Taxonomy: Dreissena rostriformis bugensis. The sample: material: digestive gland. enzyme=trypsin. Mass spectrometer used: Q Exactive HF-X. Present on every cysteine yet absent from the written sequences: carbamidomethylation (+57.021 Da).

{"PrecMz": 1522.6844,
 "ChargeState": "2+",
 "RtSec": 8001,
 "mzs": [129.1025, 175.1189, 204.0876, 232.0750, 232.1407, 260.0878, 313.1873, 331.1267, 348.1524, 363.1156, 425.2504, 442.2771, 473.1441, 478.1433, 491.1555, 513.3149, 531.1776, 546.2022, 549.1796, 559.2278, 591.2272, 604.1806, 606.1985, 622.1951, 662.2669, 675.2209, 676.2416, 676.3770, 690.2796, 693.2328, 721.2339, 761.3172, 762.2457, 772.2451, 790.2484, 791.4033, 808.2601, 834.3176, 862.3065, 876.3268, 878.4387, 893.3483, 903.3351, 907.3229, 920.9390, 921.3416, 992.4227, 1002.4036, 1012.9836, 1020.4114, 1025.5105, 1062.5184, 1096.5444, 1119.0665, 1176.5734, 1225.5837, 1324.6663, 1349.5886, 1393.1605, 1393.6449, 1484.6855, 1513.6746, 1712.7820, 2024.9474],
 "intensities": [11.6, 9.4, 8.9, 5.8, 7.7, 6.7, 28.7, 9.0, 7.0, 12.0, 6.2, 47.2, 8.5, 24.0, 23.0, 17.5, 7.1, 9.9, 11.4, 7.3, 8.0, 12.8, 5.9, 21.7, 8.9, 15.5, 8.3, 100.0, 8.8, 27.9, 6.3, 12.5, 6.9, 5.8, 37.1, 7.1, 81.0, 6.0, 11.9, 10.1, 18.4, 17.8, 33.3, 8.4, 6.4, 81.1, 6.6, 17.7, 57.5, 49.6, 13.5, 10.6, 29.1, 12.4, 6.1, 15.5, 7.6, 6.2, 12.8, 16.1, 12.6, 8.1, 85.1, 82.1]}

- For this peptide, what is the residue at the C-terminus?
  Arginine, R.

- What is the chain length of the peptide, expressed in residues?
  Residues: 28.

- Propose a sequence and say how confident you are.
  SGDACMADLVPSKPMCVEAFSDYAPLGR
Est. probability: 0.99

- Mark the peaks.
  y6 (676.38); y15 (1712.78); y18 (2024.95); b9 (921.34); b8 (808.26); y18(2+) (1012.98); b10 (1020.41); y4 (442.28); b8-H2O (790.25); b9-H2O (903.34); y10 (1096.54); internal PSK (313.19); b7 (693.23); internal DACM (478.14); b5 (491.16); b6 (622.20); y8 (878.44); a9 (893.35); b10-H2O (1002.40); y5 (513.31); b7-H2O (675.22); y11 (1225.58); y9 (1025.51); b6-H2O (604.18); y13 (1484.69); y20(2+) (1119.07); internal ACM (363.12); y19(2+) (1062.52); y1 (175.12); b4 (331.13); b5-H2O (473.14); precursor-H2O(2+) (1513.67); y2 (232.14); y12 (1324.67); y7 (791.40); b3 (260.09); a10 (992.42); y16(2+) (920.94); y4-NH3 (425.25); y21(2+) (1176.57); internal AC (232.08)

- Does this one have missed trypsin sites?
  Missed sites: 0.